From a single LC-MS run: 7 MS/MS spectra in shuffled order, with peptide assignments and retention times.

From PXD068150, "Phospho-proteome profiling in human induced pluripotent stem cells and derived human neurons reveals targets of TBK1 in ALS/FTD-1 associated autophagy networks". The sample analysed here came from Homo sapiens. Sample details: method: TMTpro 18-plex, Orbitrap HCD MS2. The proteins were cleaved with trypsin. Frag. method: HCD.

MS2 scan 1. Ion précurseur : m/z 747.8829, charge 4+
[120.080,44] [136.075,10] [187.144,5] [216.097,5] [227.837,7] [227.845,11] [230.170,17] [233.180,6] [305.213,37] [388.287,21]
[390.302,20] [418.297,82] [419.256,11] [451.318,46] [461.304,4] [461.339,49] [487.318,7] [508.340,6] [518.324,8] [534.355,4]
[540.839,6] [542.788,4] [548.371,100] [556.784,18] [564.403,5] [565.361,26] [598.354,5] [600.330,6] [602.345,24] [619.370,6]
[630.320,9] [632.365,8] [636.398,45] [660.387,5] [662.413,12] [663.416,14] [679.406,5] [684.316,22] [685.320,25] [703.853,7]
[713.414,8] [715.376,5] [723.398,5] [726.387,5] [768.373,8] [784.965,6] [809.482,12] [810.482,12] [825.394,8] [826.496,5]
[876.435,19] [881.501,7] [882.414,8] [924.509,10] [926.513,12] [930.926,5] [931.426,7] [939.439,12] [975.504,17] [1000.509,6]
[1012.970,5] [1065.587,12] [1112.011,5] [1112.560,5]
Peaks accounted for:
* 120.080 = immonium F
* 305.213 = intact tag
* 419.256 = b1
* 451.318 = y1
* 518.324 = b2
* 556.784 = b7++
* 565.361 = y2
* 619.370 = y3-NH3
* 630.320 = b8++
* 632.365 = b3
* 636.398 = y3
* 703.853 = b9++
* 768.373 = b10++
* 825.394 = b11++
* 876.435 = b5
* 882.414 = b12++
* 930.926 = b13-NH3++
* 931.426 = b13-NH3++ M+1
* 939.439 = b13++
* 975.504 = b6
* 1012.970 = b14++
* 1112.011 = b16-NH3++
* 1112.560 = b7
Top candidate: (tmtpro)-NVNN(deam)EVHFFENNNFNTIANK(tmtpro)
Chance of being right: 90%
Alternatives: (tmtpro)-NVN(deam)NEVHFFENNNFNTIANK(tmtpro) (5%)
Localization is not certain.
Recorded at 168.6 min

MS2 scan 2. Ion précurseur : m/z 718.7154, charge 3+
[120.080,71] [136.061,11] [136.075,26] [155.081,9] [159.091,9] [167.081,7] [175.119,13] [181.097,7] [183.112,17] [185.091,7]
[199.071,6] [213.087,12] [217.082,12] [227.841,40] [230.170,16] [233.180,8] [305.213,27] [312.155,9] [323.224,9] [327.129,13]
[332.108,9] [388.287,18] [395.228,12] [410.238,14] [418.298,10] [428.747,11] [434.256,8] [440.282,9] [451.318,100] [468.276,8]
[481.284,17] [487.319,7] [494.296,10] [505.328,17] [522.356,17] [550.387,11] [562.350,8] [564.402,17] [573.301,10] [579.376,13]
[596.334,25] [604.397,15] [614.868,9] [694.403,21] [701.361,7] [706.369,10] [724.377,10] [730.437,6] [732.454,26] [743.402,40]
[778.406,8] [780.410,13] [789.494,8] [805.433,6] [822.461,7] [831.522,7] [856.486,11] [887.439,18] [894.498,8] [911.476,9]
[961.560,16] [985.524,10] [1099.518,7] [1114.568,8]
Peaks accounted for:
* 120.080 = immonium F
* 136.075 = immonium Y
* 305.213 = intact tag
* 440.282 = a1
* 451.318 = y1
* 468.276 = b1
* 562.350 = y2-NH3
* 579.376 = y2
* 596.334 = b2
* 694.403 = y3
* 706.369 = y9++
* 743.402 = b3
* 805.433 = y4-NH3
* 822.461 = y4
* 856.486 = b4
* 985.524 = b5
* 1114.568 = b6
Top candidate: (tmtpro)-YQFIEEAFQN(deam)QK(tmtpro)
Chance of being right: 90%
Alternatives: (tmtpro)-YQFLEEAFQN(deam)QK(tmtpro) (10%)
The sequence fits with Ile and with Leu.
Recorded at 183.7 min

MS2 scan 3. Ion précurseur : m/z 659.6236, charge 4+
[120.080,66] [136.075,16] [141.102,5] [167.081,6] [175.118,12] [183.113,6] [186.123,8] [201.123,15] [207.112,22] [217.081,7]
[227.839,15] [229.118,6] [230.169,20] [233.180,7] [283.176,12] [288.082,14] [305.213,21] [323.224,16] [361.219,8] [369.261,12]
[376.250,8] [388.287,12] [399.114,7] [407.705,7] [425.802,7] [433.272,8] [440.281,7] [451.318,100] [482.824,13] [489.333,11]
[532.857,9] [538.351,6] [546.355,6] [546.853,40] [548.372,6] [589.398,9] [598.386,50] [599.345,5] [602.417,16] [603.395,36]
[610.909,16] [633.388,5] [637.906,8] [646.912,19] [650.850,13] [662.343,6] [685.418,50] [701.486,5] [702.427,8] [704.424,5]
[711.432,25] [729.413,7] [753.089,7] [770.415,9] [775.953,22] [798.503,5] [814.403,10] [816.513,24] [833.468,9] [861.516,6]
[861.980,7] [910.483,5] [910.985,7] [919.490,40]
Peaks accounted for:
* 120.080 = immonium F
* 183.113 = internal LS-H2O
* 201.123 = internal LS
* 217.081 = internal SE
* 229.118 = internal DL
* 288.082 = internal N(deam)GD
* 305.213 = intact tag
* 369.261 = b1++
* 425.802 = b2++
* 451.318 = y1
* 482.824 = b3++
* 546.853 = b4++
* 598.386 = y2
* 603.395 = b5++
* 637.906 = b6-H2O++
* 646.912 = b6++
* 685.418 = y3
* 702.427 = b7-H2O++
* 711.432 = b7++
* 775.953 = b8++
* 798.503 = y4
* 833.468 = b9++
* 861.980 = b10++
* 910.483 = b11-H2O++
* 910.985 = b11-NH3++
* 919.490 = b11++
Top candidate: (tmtpro)-K(tmtpro)INQLSEEN(deam)GDLSFK(tmtpro)
Chance of being right: 98%
Alternatives: none close
Recorded at 149.9 min

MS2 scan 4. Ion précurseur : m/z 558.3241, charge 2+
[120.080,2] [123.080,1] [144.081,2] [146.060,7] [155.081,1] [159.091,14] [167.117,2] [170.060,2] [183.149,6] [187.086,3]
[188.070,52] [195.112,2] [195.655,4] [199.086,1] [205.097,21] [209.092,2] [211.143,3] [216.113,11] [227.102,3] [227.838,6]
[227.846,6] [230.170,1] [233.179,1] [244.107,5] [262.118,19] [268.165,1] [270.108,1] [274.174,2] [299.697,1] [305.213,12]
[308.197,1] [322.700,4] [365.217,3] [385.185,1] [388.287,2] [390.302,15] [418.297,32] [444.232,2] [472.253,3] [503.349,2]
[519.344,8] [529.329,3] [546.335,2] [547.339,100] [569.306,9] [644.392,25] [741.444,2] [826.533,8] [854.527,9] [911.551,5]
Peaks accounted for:
* 159.091 = immonium W
* 167.117 = internal PP-CO
* 183.149 = internal PL-CO
* 187.086 = y1-H2O
* 195.112 = internal PP
* 205.097 = y1
* 209.092 = internal EP-H2O
* 211.143 = internal PL
* 227.102 = internal EP
* 244.107 = y2-H2O
* 262.118 = y2
* 268.165 = internal PLG
* 305.213 = intact tag
* 308.197 = internal PPL
* 365.217 = internal PPLG
* 390.302 = a1
* 418.297 = b1
* 472.253 = y4
* 519.344 = a2
* 529.329 = b2-H2O
* 547.339 = b2
* 569.306 = y5
* 644.392 = b3
* 741.444 = b4
* 826.533 = a5
* 854.527 = b5
* 911.551 = b6
Top candidate: (tmtpro)-IEPPLGW
Chance of being right: 99%
Alternatives: none close
Recorded at 200.8 min

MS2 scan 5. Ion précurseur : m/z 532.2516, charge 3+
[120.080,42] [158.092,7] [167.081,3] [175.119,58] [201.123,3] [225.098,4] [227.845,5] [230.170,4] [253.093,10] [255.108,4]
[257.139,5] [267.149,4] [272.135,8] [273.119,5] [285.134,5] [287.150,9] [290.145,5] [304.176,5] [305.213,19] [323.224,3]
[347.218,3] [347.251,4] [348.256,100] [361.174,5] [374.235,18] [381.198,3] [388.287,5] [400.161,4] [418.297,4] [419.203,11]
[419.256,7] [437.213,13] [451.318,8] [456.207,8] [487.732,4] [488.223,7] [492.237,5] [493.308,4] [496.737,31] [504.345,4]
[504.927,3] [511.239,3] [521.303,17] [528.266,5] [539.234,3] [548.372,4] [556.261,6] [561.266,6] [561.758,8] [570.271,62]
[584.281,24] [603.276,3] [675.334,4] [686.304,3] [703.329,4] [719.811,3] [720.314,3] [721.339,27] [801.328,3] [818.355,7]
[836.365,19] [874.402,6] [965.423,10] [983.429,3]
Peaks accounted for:
* 120.080 = immonium F
* 158.092 = y1-NH3
* 175.119 = y1
* 225.098 = internal DH-CO
* 253.093 = internal DH
* 257.139 = internal HF-CO
* 272.135 = y2-H2O
* 273.119 = y2-NH3
* 285.134 = internal HF
* 290.145 = y2
* 304.176 = internal FR
* 305.213 = intact tag
* 361.174 = y5++
* 400.161 = internal DHF
* 419.203 = y3-H2O
* 437.213 = y3
* 456.207 = b1
* 487.732 = y7-H2O++
* 488.223 = y7-NH3++
* 496.737 = y7++
* 556.261 = internal FRDH
* 561.266 = y8-H2O++
* 561.758 = y8-NH3++
* 570.271 = y8++
* 584.281 = y4
* 603.276 = b2
* 703.329 = y5-H2O
* 721.339 = y5
* 818.355 = y6-H2O
* 836.365 = y6
* 874.402 = b4
Top candidate: (tmtpro)-C(triox)FRDHFFDR
Chance of being right: 90%
Alternatives: none close
Recorded at 128.4 min

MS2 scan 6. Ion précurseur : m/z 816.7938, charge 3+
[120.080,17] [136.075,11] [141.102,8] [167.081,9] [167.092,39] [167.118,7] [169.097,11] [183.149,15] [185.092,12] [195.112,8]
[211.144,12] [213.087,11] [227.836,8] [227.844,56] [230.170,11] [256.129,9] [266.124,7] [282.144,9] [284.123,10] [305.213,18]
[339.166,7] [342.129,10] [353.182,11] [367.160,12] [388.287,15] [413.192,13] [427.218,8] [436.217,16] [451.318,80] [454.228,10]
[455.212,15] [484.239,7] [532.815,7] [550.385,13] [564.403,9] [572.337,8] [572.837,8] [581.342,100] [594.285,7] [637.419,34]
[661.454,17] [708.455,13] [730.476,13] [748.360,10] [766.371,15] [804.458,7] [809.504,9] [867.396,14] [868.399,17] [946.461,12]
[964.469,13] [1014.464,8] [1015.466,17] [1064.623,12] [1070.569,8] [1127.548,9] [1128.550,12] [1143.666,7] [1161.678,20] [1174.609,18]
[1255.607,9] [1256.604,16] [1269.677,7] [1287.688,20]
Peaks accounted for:
* 256.129 = internal PSA
* 282.144 = internal PPS
* 305.213 = intact tag
* 353.182 = internal PPSA
* 451.318 = y1
* 454.228 = internal PPSAT
* 532.815 = y8++
* 550.385 = y2
* 572.337 = y9-H2O++
* 572.837 = y9-H2O++ M+1
* 581.342 = y9++
* 637.419 = y3
* 708.455 = y4
* 809.504 = y5
* 946.461 = b7-H2O
* 1064.623 = y8
* 1143.666 = y9-H2O
* 1161.678 = y9
* 1174.609 = b9
* 1269.677 = b10-H2O
* 1287.688 = b10
Top candidate: (tmtpro)-VGGPAPT(ph)PLLPPSATASVK(tmtpro)
Chance of being right: 99%
Alternatives: none close
Recorded at 214.1 min

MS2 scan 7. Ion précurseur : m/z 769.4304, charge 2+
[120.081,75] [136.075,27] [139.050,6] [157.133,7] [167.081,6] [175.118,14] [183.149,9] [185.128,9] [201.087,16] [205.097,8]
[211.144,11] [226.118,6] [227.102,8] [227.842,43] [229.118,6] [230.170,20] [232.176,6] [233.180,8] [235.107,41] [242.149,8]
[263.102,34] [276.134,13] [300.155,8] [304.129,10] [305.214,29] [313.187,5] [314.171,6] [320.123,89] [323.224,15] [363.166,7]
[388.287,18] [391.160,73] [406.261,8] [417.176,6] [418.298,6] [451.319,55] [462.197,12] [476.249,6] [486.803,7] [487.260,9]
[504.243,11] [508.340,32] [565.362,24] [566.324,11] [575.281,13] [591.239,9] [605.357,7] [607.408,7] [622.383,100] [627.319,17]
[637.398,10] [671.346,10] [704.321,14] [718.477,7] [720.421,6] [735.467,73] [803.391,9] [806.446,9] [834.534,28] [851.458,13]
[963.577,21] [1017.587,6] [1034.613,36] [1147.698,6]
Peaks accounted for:
* 120.081 = immonium F
* 157.133 = internal AI-CO
* 185.128 = internal AI
* 201.087 = internal AE
* 205.097 = internal FG
* 229.118 = internal EV
* 235.107 = a2
* 242.149 = internal GAI
* 263.102 = b2
* 276.134 = internal FGA
* 300.155 = internal AEV
* 305.214 = intact tag
* 313.187 = internal GAIA
* 314.171 = internal IAE
* 320.123 = b3
* 363.166 = a4
* 391.160 = b4
* 451.319 = y1
* 476.249 = a5
* 504.243 = b5
* 565.362 = y2
* 575.281 = b6
* 605.357 = y3-NH3
* 622.383 = y3
* 704.321 = b7
* 735.467 = y4
* 803.391 = b8
* 834.534 = y5
* 963.577 = y6
* 1017.587 = y7-NH3
* 1034.613 = y7
* 1147.698 = y8
Top candidate: DFGAIAEVIGNK(tmtpro)
Chance of being right: 99%
Alternatives: none close
Recorded at 184.2 min